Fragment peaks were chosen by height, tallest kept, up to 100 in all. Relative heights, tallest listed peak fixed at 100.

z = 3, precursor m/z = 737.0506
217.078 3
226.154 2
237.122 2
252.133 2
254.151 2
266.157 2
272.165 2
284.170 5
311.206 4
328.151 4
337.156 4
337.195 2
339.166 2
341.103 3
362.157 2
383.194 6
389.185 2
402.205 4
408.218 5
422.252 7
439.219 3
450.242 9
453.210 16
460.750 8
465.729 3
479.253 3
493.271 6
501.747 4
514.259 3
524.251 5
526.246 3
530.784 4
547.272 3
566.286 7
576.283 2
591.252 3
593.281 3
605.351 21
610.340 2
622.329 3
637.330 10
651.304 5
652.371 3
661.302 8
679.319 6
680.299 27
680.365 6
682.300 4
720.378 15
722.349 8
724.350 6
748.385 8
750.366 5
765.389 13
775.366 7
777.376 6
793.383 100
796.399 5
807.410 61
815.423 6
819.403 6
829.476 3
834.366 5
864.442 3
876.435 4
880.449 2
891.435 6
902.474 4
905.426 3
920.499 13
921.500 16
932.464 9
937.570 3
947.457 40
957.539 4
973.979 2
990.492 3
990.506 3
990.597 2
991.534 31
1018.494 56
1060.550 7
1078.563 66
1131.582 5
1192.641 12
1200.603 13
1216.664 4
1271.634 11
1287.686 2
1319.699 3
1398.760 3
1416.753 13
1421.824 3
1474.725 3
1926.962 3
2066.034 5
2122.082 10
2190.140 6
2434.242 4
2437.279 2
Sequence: AAGHLDDLPGALSALSDLHAHK
Posterior probability: 0.99
PTMs: none | Backbone bonds with an ion: 14 of 21 | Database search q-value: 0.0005 | Observed mass: 2208.130 Da | Termini: one end was not made by the enzyme | Order not fixed by the main ion series: A1-H4, L18-A20, H21-K22
Fragment annotation: y2+ 284.170, b4+ 337.156, internal DLPG 383.194, a5+ 422.252, b5+ 450.242, internal SDLH 453.210, y8++ 460.750, y10-H2O++ 530.784, b12++ 566.286, y5+ 605.351, b7+ 680.299, y6+ 720.378, a8+ 765.389, b8-H2O+ 775.366, b8+ 793.383, y7+ 807.410, y17++ 880.449, y8-H2O+ 902.474, y8+ 920.499, b10+ 947.457, a11+ 990.492, y9+ 991.534, b11+ 1018.494, y10-H2O+ 1060.550, y10+ 1078.563, b12+ 1131.582, b13-H2O+ 1200.603, b14-H2O+ 1271.634, y13+ 1319.699, y14-H2O+ 1398.760, y14+ 1416.753

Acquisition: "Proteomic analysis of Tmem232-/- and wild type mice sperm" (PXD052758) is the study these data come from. Taxonomy: Mus musculus. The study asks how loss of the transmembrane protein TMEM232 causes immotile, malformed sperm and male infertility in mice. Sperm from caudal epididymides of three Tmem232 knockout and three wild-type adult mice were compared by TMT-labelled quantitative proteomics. Protease for the digest: trypsin. Acquisition instrument: timsTOF Pro. Where isotope peaks gave a fragment's charge, it was converted to its singly charged m/z.